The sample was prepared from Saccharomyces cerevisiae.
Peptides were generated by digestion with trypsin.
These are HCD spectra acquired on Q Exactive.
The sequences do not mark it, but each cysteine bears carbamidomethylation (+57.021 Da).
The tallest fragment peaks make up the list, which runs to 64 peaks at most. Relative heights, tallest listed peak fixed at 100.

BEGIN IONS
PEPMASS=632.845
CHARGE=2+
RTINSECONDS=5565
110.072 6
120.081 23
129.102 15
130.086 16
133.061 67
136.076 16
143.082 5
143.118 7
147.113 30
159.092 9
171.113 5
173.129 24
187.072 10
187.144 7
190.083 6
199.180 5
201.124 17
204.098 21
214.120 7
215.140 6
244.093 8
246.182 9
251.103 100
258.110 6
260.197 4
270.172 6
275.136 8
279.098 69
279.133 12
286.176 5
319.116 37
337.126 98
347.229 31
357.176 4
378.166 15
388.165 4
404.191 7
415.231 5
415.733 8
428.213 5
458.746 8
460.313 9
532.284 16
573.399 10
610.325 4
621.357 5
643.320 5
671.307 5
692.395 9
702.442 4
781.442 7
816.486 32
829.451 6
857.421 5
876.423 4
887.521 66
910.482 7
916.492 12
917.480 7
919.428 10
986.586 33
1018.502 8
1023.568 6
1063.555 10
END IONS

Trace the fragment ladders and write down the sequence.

Charge 2+ and m/z 632.845 put the neutral mass of the precursor at 1263.675 Da.

y series, C-terminal residue first, counted from water plus a proton (19.018):
y1 147.113: +128.095 = K
y2 260.197: +113.084 = L/I
y3 347.229: +87.032 = S
y4 460.313: +113.084 = L/I
y5 573.399: +113.086 = L/I
y6 702.442: +129.043 = E
y7 816.486: +114.044 = N
y8 887.521: +71.035 = A
y9 986.586: +99.065 = V
From the end of the y ladder to the whole peptide (MH+): 278.10 = a gap that may be D + Y, or F + M (this step gives no order)

b ions read from the N-terminal end; the starting point is a proton (1.007):
b2 279.098: +278.091 = a gap that may be D + Y, or F + M, or M + M(+15.99) (this step gives no order)
b3 378.166: +99.068 = V

Partial sequence: [278.091]VANELLSLK. Read L as L or I.

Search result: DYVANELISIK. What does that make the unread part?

DY weighs 278.090, for the gap of 278.091.
The whole peptide comes to 1263.671 Da, against 1263.675 measured.

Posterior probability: 0.99
Matched peaks:
251.10  a2
279.10  b2
887.52  y8
986.59  y9
816.49  y7
347.23  y3
147.11  y1
173.13  int(IS-CO)
201.12  int(IS)
136.08  immonium Y
130.09  y1-NH3
378.17  b3
129.10  y1-H2O
573.40  y5
460.31  y4
244.09  int(NE)
143.12  int(VA-CO)
171.11  int(VA)
428.21  int(ANEL)
260.20  y2
357.18  int(NEL)
702.44  y6